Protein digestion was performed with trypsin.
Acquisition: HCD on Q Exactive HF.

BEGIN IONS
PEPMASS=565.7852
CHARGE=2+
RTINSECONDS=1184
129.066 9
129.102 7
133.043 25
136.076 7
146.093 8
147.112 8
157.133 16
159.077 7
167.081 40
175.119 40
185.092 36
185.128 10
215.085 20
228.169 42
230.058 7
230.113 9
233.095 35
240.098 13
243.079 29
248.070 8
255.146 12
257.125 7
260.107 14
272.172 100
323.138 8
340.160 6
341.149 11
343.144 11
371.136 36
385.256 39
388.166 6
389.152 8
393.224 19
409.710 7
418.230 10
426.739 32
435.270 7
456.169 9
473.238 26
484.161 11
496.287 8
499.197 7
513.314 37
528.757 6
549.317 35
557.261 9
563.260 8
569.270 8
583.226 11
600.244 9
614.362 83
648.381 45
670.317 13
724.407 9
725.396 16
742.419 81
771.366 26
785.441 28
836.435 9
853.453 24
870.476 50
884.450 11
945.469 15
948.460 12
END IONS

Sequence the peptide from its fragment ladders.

A precursor at m/z 565.7852 with charge 2+ means a neutral mass of 1129.556 Da.

y series, C-terminal residue first, counted from water plus a proton (19.018):
y1 175.119: +156.101 = R
y2 272.172: +97.053 = P
y3 385.256: +113.084 = L/I
y4 513.314: +128.058 = Q
y5 614.362: +101.048 = T
y6 742.419: +128.057 = Q
y7 870.476: +128.057 = Q
Last y ion to MH+: 260.09 = a gap (could be E + M, in either order)

That gives {260.09}QQTQLPR; these steps do not settle the rest. L is written for L/I.

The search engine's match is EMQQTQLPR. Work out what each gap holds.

EM accounts for the 260.09 gap (calc. 260.083).
The peptide's calculated mass is 1129.555 Da.

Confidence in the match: 99%
Interpreted peaks: y1 175.119, QT internal 230.113, a2 233.095, b2-18 243.079, y2-17 255.146, QQ internal 257.125, MQ internal 260.107, y2 272.172, b3-18 371.136, y3 385.256, MQQ internal 388.166, b3 389.152, y7-18(2+) 426.739, y4-17 496.287, b4-18 499.197, y4 513.314, b5-18 600.244, y5 614.362, y6-18 724.407, y6-17 725.396, y6 742.419, y7-17 853.453, y7 870.476
Another precursor seems to contribute: GEC[+57.0215]HVNFIR, 2+, precursor 566.27. Ions: y3 435.270, b4 484.161, y4 549.317, b5 583.226, y5 648.381, y6 785.441, y7 945.469